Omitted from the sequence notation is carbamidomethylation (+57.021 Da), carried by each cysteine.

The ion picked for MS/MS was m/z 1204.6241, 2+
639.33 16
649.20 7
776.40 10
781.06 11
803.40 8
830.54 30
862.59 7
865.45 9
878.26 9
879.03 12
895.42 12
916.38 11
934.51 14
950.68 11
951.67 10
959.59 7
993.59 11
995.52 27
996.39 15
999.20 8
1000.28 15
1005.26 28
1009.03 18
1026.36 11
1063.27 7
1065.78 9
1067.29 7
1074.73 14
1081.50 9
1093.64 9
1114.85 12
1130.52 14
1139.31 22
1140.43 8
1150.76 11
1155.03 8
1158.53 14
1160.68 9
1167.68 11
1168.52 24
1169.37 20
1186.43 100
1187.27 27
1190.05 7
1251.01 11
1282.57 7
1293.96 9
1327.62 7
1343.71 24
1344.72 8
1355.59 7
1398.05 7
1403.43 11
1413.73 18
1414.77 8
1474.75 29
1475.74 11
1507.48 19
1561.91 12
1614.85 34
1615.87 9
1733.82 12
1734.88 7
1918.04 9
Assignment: [Gln->pyro-Glu]-QFVPLAGSLVYNAMSATTTVLEL (strong, 90%)
Modifications: cyclisation to pyroglutamate on the N-terminus
Protein match: NEDD8-activating enzyme E1 regulatory subunit (CHLRE_01g002350v5, A0A2K3E4R9)
Residues: 574-596
Order taken from the database: Q1-A6, G7-V10, N12-A13, T18-L23
Annotated peaks:
b6	639.33
y7	776.40
y9	934.51
b10	995.52
b10 isotope	996.39
b11	1158.53
b13	1343.71
b13 isotope	1344.72
y13	1413.73
y13 isotope	1414.77
b14	1474.75
b14 isotope	1475.74
b15	1561.91
b16-H2O	1614.85
b16-H2O isotope	1615.87
b17	1733.82
b17 isotope	1734.88
b19-H2O	1918.04

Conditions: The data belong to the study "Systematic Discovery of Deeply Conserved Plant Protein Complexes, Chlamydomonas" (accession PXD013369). The sample was sourced from Chlamydomonas reinhardtii. Experimental condition: run type: fraction series; material: whole cells; fraction: 50. Digestion was done with trypsin. Peptides were fragmented with CID. Fragment tolerance: 0.5 m/z.